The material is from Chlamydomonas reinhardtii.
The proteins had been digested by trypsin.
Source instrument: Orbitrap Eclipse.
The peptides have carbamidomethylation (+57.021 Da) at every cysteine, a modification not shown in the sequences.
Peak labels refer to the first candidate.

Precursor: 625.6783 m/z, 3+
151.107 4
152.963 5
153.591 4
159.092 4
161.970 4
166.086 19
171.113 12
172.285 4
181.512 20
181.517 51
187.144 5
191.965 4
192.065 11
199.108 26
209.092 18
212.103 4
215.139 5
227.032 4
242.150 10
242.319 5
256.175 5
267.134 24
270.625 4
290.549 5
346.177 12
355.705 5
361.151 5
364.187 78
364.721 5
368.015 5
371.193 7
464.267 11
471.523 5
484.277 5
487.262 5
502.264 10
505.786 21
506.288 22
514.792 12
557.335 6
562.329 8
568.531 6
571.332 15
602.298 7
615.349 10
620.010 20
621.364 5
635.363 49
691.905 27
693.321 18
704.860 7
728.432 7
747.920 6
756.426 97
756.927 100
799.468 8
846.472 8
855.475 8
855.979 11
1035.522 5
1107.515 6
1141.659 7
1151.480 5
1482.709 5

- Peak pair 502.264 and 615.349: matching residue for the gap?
  Spacing 113.085 -> leucine or isoleucine (L/I), residue mass 113.084.

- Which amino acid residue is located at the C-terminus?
  That is phenylalanine (F).

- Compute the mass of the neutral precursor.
  By the relation M = (m/z − 1.00728) × 3, M is 1874.013 Da.

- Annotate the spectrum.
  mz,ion
166.086,y1 +F
267.134,y2 +T
364.187,y3 +P
502.264,b4
615.349,b5 +L
728.432,b6 +L
364.721,b6++
799.468,b7 +A
464.267,b8++ +Q
514.792,b9++ +T
1141.659,b10 +L
571.332,b10++
635.363,b11++ +Q
691.905,b12++ +I
756.426,b13++ +E
855.475,b15++ +PT
346.177,y3-H2O
505.786,b9-H2O++
562.329,b10-H2O++
747.920,b13-NH3++
846.472,b15-H2O++
620.010,precursor-NH3+++
171.113,int. PT-CO
187.144,int. TL-CO
199.108,int. PT
215.139,int. TL
242.150,int. LQ
371.193,int. QIE
484.277,int. LQIE
506.288,b9-H2O++ 13C
756.927,b13++ 13C
855.979,b15++ 13C

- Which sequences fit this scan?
  1. ARHHLLAQTLQIEPTF | confident